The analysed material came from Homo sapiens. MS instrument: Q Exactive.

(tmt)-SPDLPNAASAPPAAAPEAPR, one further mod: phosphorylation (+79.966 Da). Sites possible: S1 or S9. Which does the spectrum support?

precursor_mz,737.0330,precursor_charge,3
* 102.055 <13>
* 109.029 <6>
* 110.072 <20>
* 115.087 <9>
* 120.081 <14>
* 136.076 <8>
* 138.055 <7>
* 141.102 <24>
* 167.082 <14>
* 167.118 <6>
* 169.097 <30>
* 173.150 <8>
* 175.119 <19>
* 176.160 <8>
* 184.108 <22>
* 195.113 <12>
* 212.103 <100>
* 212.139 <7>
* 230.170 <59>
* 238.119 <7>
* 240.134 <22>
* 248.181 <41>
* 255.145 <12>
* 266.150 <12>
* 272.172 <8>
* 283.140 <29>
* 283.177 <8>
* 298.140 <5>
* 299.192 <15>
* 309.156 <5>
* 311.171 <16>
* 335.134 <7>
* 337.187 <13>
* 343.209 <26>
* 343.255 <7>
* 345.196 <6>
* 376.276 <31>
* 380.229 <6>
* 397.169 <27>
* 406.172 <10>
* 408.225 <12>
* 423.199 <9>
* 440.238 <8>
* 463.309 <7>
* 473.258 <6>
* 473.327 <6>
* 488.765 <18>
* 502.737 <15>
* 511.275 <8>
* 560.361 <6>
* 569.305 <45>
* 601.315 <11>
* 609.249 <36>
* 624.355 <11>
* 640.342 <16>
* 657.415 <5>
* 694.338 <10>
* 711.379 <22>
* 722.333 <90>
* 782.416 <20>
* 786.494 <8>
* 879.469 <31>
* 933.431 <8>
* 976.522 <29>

(tmt)-S(ph)PDLPNAASAPPAAAPEAPR, modified at S1. For b1 at 397.169, b3 at 609.249 and b4 at 722.333, S1 gives a match and placement on S9 gives none.

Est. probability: 99%
Interpreted peaks: 175.119 -> y1 +R, 272.172 -> y2 +P, 343.209 -> y3 +A, 569.305 -> y5 +PE, 640.342 -> y6 +A, 711.379 -> y7 +A, 782.416 -> y8 +A, 879.469 -> y9 +P, 440.238 -> y9++, 976.522 -> y10 +P, 488.765 -> y10++, 397.169 -> b1 +(tmt)-S(ph), 609.249 -> b3 +PD, 722.333 -> b4 +L, 933.431 -> b6 +PN, 255.145 -> y2-NH3, 511.275 -> b3-H3PO4, 624.355 -> b4-H3PO4, 694.338 -> a4, 240.134 -> internal PAA, 266.150 -> internal APP, 283.140 -> internal PNA, 298.140 -> internal APE, 311.171 -> internal PAAA, 337.187 -> internal APPA, 408.225 -> internal PPAAA, 102.055 -> E immonium, 230.170 -> intact tag